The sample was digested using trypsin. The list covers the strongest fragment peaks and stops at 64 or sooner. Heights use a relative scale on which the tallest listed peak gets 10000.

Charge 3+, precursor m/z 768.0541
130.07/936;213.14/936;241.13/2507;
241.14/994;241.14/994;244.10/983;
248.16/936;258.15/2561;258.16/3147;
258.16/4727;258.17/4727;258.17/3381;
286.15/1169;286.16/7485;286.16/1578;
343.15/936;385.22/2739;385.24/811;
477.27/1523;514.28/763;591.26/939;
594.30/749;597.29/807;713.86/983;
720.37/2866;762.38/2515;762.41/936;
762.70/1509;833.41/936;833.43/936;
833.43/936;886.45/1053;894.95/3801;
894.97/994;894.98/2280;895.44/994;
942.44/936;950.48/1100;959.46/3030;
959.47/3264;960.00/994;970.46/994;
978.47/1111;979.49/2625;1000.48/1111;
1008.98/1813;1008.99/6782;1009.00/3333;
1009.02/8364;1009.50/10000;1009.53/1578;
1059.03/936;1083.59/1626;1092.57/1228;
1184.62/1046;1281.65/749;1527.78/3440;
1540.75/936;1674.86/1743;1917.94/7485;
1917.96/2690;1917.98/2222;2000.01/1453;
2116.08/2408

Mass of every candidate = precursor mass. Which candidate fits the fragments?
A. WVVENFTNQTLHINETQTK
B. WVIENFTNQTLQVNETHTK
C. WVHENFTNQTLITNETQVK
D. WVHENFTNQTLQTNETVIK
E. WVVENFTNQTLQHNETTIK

Answer: A
Counting the matched b and y ions gives 15 for A, 6 for B, 3 for C, 3 for D and 12 for E.

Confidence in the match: high, 99%
Assignments:
248.16 y2+
477.27 y4+
833.43 y7+
1083.59 y9+
1184.62 y10+
713.86 y12++
1527.78 y13+
1674.86 y14+
894.95 y15++
1917.94 y16+
959.47 y16++
1009.00 y17++
2116.08 y18+
286.16 b2+
385.22 b3+
886.45 y15-NH3++
950.48 y16-H2O++
1000.48 y17-NH3++
258.16 a2+
762.38 precursor-NH3+++